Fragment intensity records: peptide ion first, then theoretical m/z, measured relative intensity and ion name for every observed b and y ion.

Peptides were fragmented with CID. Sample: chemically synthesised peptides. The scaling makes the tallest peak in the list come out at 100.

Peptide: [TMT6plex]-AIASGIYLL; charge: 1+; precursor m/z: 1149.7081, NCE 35
(1018.613, 100) (b8)
(905.529, 85) (b7)
(742.466, 59) (b6)
(629.382, 29) (b5)
(572.361, 11) (b4)
(485.328, 11) (b3)
(414.291, 9) (b2)

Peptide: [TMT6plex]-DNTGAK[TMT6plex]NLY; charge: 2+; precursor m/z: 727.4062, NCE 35
(1109.615, 34) (y8)
(1045.604, 2) (b6)
(995.572, 9) (y7)
(894.525, 14) (y6)
(837.503, 5) (y5)
(766.466, 8) (y4)
(688.346, 9) (b5)
(636.869, 100) (b8++)
(617.309, 5) (b4)
(580.327, 62) (b7++)
(560.288, 6) (b3)
(523.306, 25) (b6++)
(459.240, 9) (b2)
(447.766, 1) (y6++)
(345.197, 30) (b1)

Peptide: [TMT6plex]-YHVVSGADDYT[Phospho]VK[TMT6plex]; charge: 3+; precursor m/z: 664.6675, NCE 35
(1177.534, 1) (y8)
(1173.574, 9) (b9)
(1058.547, 3) (b8)
(1049.475, 4) (y6)
(943.520, 3) (b7)
(934.448, 5) (y5)
(872.483, 6) (b6)
(819.422, 10) (y4)
(815.461, 6) (b5)
(808.863, 13) (b12++)
(800.385, 3) (y12++)
(759.329, 60) (b11++)
(731.855, 2) (y11++)
(728.429, 15) (b4)
(682.321, 2) (y10++)
(668.822, 2) (b10++)
(656.358, 32) (y3)
(632.787, 100) (y9++)
(629.361, 14) (b3)
(589.271, 7) (y8++)
(587.291, 36) (b9++)
(560.760, 6) (y7++)
(530.292, 22) (b2)
(525.241, 4) (y6++)
(475.344, 23) (y2)
(472.264, 13) (b7++)
(467.728, 3) (y5++)
(436.745, 8) (b6++)
(410.214, 1) (y4++)
(408.234, 3) (b5++)
(393.234, 5) (b1)
(376.276, 76) (y1)
(364.718, 3) (b4++)
(315.184, 4) (b3++)

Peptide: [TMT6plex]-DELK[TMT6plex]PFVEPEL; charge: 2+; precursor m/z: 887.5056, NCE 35
(1429.814, 3) (y10)
(1416.814, 20) (b8)
(1300.771, 3) (y9)
(1287.771, 9) (b7)
(1188.703, 5) (b6)
(1187.687, 5) (y8)
(944.582, 26) (b4)
(830.429, 11) (y7)
(821.958, 31) (b10++)
(757.437, 8) (b9++)
(708.911, 100) (b8++)
(644.389, 28) (b7++)
(594.855, 19) (b6++)
(587.324, 3) (b3)
(474.240, 6) (b2)
(358.197, 6) (y3)
(345.197, 5) (b1)

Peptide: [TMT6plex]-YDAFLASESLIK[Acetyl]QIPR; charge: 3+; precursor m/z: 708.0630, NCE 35
(1439.762, 5) (b11)
(1326.678, 3) (b10)
(1213.594, 1) (b9)
(1126.562, 3) (b8)
(997.519, 3) (b7)
(996.620, 3) (y8)
(974.535, 3) (b15++)
(926.009, 100) (b14++)
(910.487, 10) (b6)
(909.588, 2) (y7)
(869.467, 9) (b13++)
(839.450, 5) (b5)
(805.437, 23) (b12++)
(796.504, 12) (y6)
(726.366, 3) (b4)
(698.912, 2) (y12++)
(683.420, 15) (y5)
(642.370, 2) (y11++)
(579.298, 1) (b3)
(563.335, 1) (y9++)
(513.314, 14) (y4)
(498.814, 2) (y8++)
(385.256, 7) (y3)
(272.172, 23) (y2)

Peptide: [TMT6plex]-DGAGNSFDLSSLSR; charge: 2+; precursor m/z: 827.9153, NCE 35
(1480.712, 6) (b13)
(1393.680, 3) (b12)
(1310.634, 30) (y13)
(1280.596, 4) (b11)
(1253.612, 3) (y12)
(1193.564, 5) (b10)
(1182.575, 11) (y11)
(1125.553, 4) (y10)
(1106.532, 9) (b9)
(1011.511, 7) (y9)
(993.448, 98) (b8)
(924.479, 5) (y8)
(878.421, 6) (b7)
(777.410, 5) (y7)
(731.352, 8) (b6)
(662.383, 100) (y6)
(627.310, 1) (y12++)
(549.299, 5) (y5)
(530.277, 5) (b4)
(473.256, 9) (b3)
(462.267, 2) (y4)
(402.219, 5) (b2)
(375.235, 2) (y3)
(345.197, 18) (b1)

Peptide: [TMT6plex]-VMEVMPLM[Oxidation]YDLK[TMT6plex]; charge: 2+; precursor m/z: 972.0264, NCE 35
(1614.814, 18) (y11)
(1567.777, 8) (b11)
(1483.774, 10) (y10)
(1454.693, 50) (b10)
(1354.731, 20) (y9)
(1339.666, 5) (b9)
(1255.663, 36) (y8)
(1176.603, 8) (b8)
(1124.622, 70) (y7)
(1029.567, 6) (b7)
(1027.570, 3) (y6)
(916.483, 2) (b6)
(914.485, 3) (y5)
(819.431, 100) (b5)
(767.450, 15) (y4)
(688.390, 72) (b4)
(628.335, 2) (y8++)
(604.387, 8) (y3)
(589.322, 58) (b3)
(562.815, 3) (y7++)
(489.360, 79) (y2)
(460.279, 15) (b2)
(376.276, 14) (y1)
(329.239, 13) (b1)

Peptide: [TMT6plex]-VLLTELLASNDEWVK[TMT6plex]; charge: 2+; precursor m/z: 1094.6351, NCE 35
(1860.032, 14) (y14)
(1812.995, 25) (b14)
(1746.948, 14) (y13)
(1713.926, 13) (b13)
(1633.864, 33) (y12)
(1532.816, 19) (y11)
(1527.847, 18) (b12)
(1403.773, 29) (y10)
(1398.804, 31) (b11)
(1290.689, 54) (y9)
(1283.777, 5) (b10)
(1177.605, 100) (y8)
(1169.734, 18) (b9)
(1106.568, 63) (y7)
(1082.702, 43) (b8)
(1019.536, 33) (y6)
(1011.665, 100) (b7)
(905.493, 15) (y5)
(898.581, 84) (b6)
(790.466, 45) (y4)
(785.497, 53) (b5)
(661.423, 25) (y3)
(656.454, 17) (b4)
(555.407, 26) (b3)
(475.344, 18) (y2)
(442.323, 23) (b2)
(376.276, 30) (y1)
(329.239, 9) (b1)

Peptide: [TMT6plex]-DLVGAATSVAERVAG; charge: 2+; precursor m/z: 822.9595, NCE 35
(1300.722, 100) (y14)
(1243.673, 4) (b11)
(1187.638, 12) (y13)
(1114.631, 4) (b10)
(1088.569, 16) (y12)
(1043.593, 5) (b9)
(1031.548, 5) (y11)
(960.511, 8) (y10)
(944.525, 3) (b8)
(889.474, 4) (y9)
(857.493, 3) (b7)
(788.426, 7) (y8)
(785.444, 63) (b14++)
(756.445, 20) (b6)
(749.925, 28) (b13++)
(701.394, 12) (y7)
(700.391, 13) (b12++)
(685.408, 10) (b5)
(650.865, 11) (y14++)
(614.371, 6) (b4)
(602.326, 4) (y6)
(594.323, 2) (y13++)
(557.350, 10) (b3)
(531.289, 2) (y5)
(516.278, 1) (y11++)
(458.281, 9) (b2)
(402.246, 5) (y4)
(345.197, 55) (b1)

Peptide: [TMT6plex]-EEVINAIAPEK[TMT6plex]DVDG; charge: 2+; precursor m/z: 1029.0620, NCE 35
(1698.911, 2) (y14)
(1569.869, 5) (y13)
(1470.800, 12) (y12)
(1357.716, 20) (y11)
(1295.704, 4) (b10)
(1243.673, 13) (y10)
(1172.636, 19) (y9)
(1069.609, 47) (b8)
(1059.552, 46) (y8)
(998.572, 50) (b7)
(991.546, 100) (b14++)
(988.515, 65) (y7)
(934.032, 13) (b13++)
(891.462, 2) (y6)
(885.488, 49) (b6)
(884.498, 51) (b12++)
(826.985, 8) (b11++)
(814.451, 26) (b5)
(762.419, 9) (y5)
(700.408, 20) (b4)
(587.324, 23) (b3)
(586.822, 2) (y9++)
(488.255, 17) (b2)
(359.213, 4) (b1)

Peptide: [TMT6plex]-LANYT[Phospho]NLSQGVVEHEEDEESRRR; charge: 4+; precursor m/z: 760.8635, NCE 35
(1105.004, 2) (b17++)
(1099.539, 2) (b7)
(1027.996, 1) (y17++)
(986.455, 3) (b6)
(971.454, 15) (y16++)
(956.112, 1) (b22+++)
(927.938, 7) (y15++)
(863.909, 15) (y14++)
(835.398, 3) (y13++)
(832.438, 1) (y6)
(785.864, 9) (y12++)
(736.330, 100) (y11++)
(723.681, 3) (y18+++)
(703.396, 2) (y5)
(691.398, 2) (b4)
(671.808, 4) (y10++)
(647.972, 6) (y16+++)
(603.279, 1) (y9++)
(576.275, 2) (y14+++)
(557.268, 1) (y13+++)
(538.758, 1) (y8++)
(528.334, 3) (b3)
(487.321, 1) (y3)
(416.723, 2) (y6++)

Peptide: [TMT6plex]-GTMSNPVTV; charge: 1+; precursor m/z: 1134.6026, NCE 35
(1017.524, 62) (b8)
(916.476, 62) (b7)
(817.408, 20) (b6)
(720.355, 100) (b5)
(606.312, 16) (b4)
(519.280, 11) (b3)
(388.239, 4) (b2)

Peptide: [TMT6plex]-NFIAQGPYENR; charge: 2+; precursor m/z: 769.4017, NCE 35
(1363.684, 23) (b10)
(1249.641, 48) (b9)
(1194.590, 45) (y10)
(1120.599, 14) (b8)
(1047.522, 51) (y9)
(934.438, 100) (y8)
(863.401, 22) (y7)
(860.483, 43) (b6)
(803.461, 75) (b5)
(735.342, 60) (y6)
(678.321, 19) (y5)
(675.403, 62) (b4)
(604.366, 80) (b3)
(581.268, 3) (y4)
(491.282, 81) (b2)
(432.204, 2) (y7++)
(418.204, 5) (y3)
(344.213, 40) (b1)
(289.162, 27) (y2)